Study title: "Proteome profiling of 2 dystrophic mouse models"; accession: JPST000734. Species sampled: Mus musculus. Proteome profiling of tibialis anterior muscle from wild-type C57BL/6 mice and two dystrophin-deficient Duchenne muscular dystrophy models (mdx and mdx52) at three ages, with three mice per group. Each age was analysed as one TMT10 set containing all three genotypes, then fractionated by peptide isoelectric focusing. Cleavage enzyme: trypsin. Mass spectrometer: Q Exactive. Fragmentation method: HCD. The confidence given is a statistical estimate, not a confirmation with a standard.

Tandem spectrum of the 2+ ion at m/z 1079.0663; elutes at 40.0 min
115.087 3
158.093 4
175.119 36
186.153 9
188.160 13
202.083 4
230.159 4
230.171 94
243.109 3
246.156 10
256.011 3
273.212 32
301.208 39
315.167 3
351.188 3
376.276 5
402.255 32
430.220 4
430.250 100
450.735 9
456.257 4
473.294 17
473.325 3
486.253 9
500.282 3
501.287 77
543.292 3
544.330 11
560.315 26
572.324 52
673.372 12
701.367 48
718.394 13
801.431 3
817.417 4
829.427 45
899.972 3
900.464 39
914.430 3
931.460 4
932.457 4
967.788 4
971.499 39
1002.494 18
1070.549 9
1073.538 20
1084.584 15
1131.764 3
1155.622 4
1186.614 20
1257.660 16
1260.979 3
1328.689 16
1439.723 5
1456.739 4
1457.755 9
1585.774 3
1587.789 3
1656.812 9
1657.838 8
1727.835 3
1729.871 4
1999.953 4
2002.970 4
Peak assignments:
ion	m/z
y_1 +R	175.119
y_2 +A	246.156
y_5 +SNI	560.315
y_7 +QE	817.417
y_8 +N	931.460
y_9 +A	1002.494
y_10 +A	1073.538
y_11 +L	1186.614
y_12 +A	1257.660
y_13 +A	1328.689
y_14 +Q	1456.739
b_1 +[+229.1629]-A	301.208
b_2 +E	430.250
b_3 +A	501.287
b_4 +A	572.324
b_5 +E	701.367
b_6 +Q	829.427
b_7 +A	900.464
b_8 +A	971.499
b_9 +L	1084.584
b_10 +A	1155.622
y_1-NH3	158.093
y_4-NH3	456.257
y_5-NH3	543.292
y_8-NH3	914.430
y_14-NH3	1439.723
a_1	273.212
a_2	402.255
a_3	473.294
a_4	544.330
a_5	673.372
a_6	801.431
prec-NH3(2+)	1070.549
internal SN	202.083
internal NQ	243.109
internal SNI	315.167
cleaved tag	230.171
y_8 M+1	932.457
Possible identities:
- [+229.1629]-AEAAEQAALAANQESNIAR (prob. 90%)
Modifications: a TMT 6/10/11-plex tag on the N-terminus
Theoretical neutral mass: 2156.1025 Da
Matched intensity: 86%
Cleavages seen: 15 of 18
From protein: Junctophilin-2 (Jph2, Q9ET78)
Location: 392-410
Protein's organism: Mus musculus